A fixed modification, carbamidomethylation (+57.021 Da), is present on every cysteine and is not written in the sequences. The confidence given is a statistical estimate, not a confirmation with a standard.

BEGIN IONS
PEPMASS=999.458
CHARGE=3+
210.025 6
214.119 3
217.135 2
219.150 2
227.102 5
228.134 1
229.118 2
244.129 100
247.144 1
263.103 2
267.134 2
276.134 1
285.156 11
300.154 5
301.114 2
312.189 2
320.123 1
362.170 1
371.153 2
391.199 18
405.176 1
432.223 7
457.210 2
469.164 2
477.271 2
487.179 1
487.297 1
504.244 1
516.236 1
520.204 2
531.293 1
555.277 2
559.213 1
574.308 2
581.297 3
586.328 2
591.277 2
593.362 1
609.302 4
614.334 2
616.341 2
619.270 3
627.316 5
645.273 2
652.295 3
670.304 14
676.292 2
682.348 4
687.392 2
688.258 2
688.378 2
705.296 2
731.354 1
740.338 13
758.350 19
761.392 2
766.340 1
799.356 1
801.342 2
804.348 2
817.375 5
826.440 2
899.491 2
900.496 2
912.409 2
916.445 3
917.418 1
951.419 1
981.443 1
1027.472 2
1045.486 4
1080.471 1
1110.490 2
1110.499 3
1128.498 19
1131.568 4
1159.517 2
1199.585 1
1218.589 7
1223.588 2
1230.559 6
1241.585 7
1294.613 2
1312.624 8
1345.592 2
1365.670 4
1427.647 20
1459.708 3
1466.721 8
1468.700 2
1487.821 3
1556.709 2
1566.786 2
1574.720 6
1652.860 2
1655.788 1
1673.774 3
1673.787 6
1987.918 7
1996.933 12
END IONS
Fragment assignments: 244.129 y2 +PQ, 391.199 y3 +F, 627.316 b8, 758.350 b9 +M, 1128.498 b13, 1241.585 b14 +L, 1312.624 b15 +A, 1427.647 b16 +D, 1574.720 b17 +F, 1673.787 b18 +V, 1987.918 b21 +ENA, 227.102 y2-NH3, 609.302 b8-H2O, 740.338 b9-H2O, 981.443 b12-H2O, 1110.490 b13-H2O, 1223.588 b14-H2O, 1294.613 b15-H2O, 1556.709 b17-H2O, 1655.788 b18-H2O, 219.150 int FV-CO, 228.134 int GLG, 229.118 int VE, 247.144 int FV, 263.103 int DF, 276.134 int GFA, 285.156 int GLGG, 300.154 int LAD, 301.114 int NAD, 320.123 int DGF, 362.170 int DFV, 405.176 int GFAE, 555.277 int PGSELA
Sequence: LGLGGGGDMPGSELADFVENADGFAEVFPQ
Match probability: 90%
Bonds covered: 11 of 29
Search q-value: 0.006
Precursor neutral mass: 2995.352 Da
Residues the ladder does not order: L1-D8, P10-E13, E19-A21, D22-V27, P29-Q30

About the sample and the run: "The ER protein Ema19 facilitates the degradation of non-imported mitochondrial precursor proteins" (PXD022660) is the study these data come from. Species in the dataset: Chlamydomonas reinhardtii and Saccharomyces cerevisiae. The sample: material: cell lysate; medium: full medium with 2% glucose; extract: GFP-Trap co-immunoprecipitation, on-bead tryptic digest. The sample was digested using trypsin. The data come from Q Exactive HF. The software merged each recognised isotope cluster into one peak at charge 1.